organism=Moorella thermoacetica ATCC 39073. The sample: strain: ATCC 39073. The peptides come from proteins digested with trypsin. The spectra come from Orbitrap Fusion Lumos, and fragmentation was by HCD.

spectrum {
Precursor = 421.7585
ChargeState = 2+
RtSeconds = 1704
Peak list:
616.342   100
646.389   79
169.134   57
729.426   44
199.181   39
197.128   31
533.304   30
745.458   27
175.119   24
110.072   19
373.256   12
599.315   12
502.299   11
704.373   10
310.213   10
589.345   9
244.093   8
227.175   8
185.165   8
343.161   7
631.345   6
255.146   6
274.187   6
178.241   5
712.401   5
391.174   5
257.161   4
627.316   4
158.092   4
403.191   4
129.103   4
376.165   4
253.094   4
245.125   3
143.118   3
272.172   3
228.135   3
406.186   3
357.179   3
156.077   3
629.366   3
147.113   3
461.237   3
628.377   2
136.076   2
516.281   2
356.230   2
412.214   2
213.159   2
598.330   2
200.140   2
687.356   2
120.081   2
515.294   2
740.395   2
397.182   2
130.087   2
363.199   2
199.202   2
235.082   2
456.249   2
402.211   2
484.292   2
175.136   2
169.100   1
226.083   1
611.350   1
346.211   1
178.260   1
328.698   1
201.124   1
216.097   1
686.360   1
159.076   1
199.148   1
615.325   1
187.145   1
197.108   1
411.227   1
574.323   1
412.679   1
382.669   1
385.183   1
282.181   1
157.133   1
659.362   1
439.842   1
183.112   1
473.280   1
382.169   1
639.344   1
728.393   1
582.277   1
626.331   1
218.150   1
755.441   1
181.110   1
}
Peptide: ILNEVVR
Confidence in the match: confident
Modifications: none | Formula: C37H67N11O11 | Precursor mass error: +0.3 ppm | Matched intensity: 40% | Bonds covered: 6 of 6 | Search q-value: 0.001 | Neutral mass: 841.502 Da
Fragment assignments: y1 +R 175.119 | y2 +V 274.187 | y3 +V 373.256 | y4 +E 502.299 | y5 +N 616.342 | y6 +L 729.426 | b2 +IL 227.175 | y1-NH3 158.092 | y2-NH3 257.161 | y3-NH3 356.230 | y4-H2O 484.292 | y5-H2O 598.330 | y5-NH3 599.315 | y6-NH3 712.401 | a2 199.181 | internal-NEV 343.161 | internal-LNE 357.179 | internal-LNEV 456.249
Apparently also in the isolation window: LVGLDGAAK, 2+, precursor 422.25. Ions: y1 147.113 | b2 213.159 | y2 218.150 | y4 346.211 | y5 461.237 | y6 574.323 | y7 631.345